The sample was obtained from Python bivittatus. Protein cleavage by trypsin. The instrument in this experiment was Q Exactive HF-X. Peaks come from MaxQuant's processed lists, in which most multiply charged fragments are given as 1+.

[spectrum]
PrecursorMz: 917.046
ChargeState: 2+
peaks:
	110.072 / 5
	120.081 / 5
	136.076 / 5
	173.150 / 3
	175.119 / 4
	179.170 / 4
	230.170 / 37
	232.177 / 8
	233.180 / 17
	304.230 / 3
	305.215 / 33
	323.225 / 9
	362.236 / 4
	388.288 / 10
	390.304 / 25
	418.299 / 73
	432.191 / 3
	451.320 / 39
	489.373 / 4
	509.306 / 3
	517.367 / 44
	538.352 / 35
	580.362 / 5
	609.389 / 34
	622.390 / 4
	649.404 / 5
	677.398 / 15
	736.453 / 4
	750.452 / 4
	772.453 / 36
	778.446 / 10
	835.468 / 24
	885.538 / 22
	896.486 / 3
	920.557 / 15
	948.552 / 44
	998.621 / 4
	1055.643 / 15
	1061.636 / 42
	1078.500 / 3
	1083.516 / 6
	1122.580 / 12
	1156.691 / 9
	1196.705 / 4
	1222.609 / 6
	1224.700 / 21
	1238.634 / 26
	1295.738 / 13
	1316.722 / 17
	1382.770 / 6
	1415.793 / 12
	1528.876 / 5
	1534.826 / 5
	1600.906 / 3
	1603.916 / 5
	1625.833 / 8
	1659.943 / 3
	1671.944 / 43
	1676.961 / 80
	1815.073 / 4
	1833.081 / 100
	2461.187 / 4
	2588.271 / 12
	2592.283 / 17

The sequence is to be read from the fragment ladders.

The precursor at m/z 917.046 with charge 2+ has a neutral mass of 1832.077 Da.

y ions: C-terminus first, starting mass water plus a proton (19.018):
y1 451.320: +432.302 = K(+304.21)
y2 538.352: +87.032 = S
y3 609.389: +71.037 = A
y4 772.453: +163.064 = Y
y5 885.538: +113.085 = L/I
y6 998.621: +113.083 = L/I
y7 1055.643: +57.022 = G
y8 1156.691: +101.048 = T
y9 1316.722: +160.031 = C(+57.02)
y10 1415.793: +99.071 = V
MH+ - last y ion: 417.29 = L/I with the terminal +304.21

b series (read from the N-terminus; start 1.007, a proton):
b1 418.299: +417.292 = L/I with the terminal +304.21
b2 517.367: +99.068 = V
b3 677.398: +160.031 = C(+57.02)
b4 778.446: +101.048 = T
b5 835.468: +57.022 = G
b6 948.552: +113.084 = L/I
b7 1061.636: +113.084 = L/I
b8 1224.700: +163.064 = Y
b9 1295.738: +71.038 = A
b10 1382.770: +87.032 = S
From the last b ion up to MH+ less water: 432.30 = K(+304.21)

The match is the peptide [+304.2071]-LVC[+57.0215]TGLLYASK[+304.2071]. Its calculated mass is 1832.073 Da. Telling L from I takes more than these masses.

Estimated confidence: very high
Matched peaks:
immonium Y: 136.076
intact tag: 305.215
a1: 390.304
b1: 418.299
int. C[+57.0215]TGL: 432.191
y1: 451.320
a2: 489.373
b2: 517.367
y2: 538.352
y3: 609.389
a3: 649.404
b3: 677.398
a4: 750.452
y4: 772.453
b4: 778.446
b5: 835.468
y5: 885.538
a6: 920.557
b6: 948.552
y6: 998.621
y7: 1055.643
b7: 1061.636
y8: 1156.691
a8: 1196.705
b8: 1224.700
b9: 1295.738
y9: 1316.722
b10: 1382.770
y10: 1415.793
precursor: 1833.081